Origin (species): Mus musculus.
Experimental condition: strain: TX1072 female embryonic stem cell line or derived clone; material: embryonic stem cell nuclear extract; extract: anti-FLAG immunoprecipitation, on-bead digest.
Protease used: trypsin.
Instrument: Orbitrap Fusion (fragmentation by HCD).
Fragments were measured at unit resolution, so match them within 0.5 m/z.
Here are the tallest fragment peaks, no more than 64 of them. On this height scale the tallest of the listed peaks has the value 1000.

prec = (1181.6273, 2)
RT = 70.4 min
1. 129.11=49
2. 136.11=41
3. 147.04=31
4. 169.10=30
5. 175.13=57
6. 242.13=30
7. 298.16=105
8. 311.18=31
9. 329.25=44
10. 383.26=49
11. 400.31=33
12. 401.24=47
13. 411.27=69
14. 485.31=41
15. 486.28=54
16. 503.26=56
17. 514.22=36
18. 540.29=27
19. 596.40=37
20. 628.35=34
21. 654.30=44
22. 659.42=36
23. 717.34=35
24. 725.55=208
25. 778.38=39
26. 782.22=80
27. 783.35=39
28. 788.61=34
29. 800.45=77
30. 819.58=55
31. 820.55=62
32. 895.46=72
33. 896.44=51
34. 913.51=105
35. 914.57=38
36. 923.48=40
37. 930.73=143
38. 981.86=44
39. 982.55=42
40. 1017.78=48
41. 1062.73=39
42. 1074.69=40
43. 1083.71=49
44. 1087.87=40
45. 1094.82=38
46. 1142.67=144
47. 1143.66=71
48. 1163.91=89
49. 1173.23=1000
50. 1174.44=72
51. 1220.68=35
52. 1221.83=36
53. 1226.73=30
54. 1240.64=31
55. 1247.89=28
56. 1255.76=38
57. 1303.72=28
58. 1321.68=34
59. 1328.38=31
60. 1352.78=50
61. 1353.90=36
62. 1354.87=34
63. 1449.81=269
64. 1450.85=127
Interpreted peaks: y13 (1449.81), y13^2+ (725.55), y10 (1142.67), y17^2+ or b18^2+ (930.73), y13 13C (1450.85), b9 (913.51), y14^2+ (782.22), b8 (800.45), b9-H2O (895.46), y10 13C (1143.66), y12 (1352.78), b4-NH3 (383.26), y1-H2O (129.11), b7-NH3 (654.30), b3 (329.25), a10 (982.55), y11 (1255.76), b9 13C (914.57), y12 13C (1353.90), y5 (659.42), b12 (1220.68), y11^2+ (628.35), b4 (400.31), y1 (147.04), b3-H2O (311.18), y2-H2O (242.13)
What it could be:
1) QSLACPAELPPLPSGLERDQIK - confident, 99%
Modified residues: none
Theoretical neutral mass: 2361.2362 Da
Cleavages seen: 9 of 21
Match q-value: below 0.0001
Source protein: Protein Shroom2 (Shroom2, A2ALU4)
Observed mass: 2361.240 Da
Residues the ladder does not order: Q1-L3, C5-E8, P13-E17, R18-I21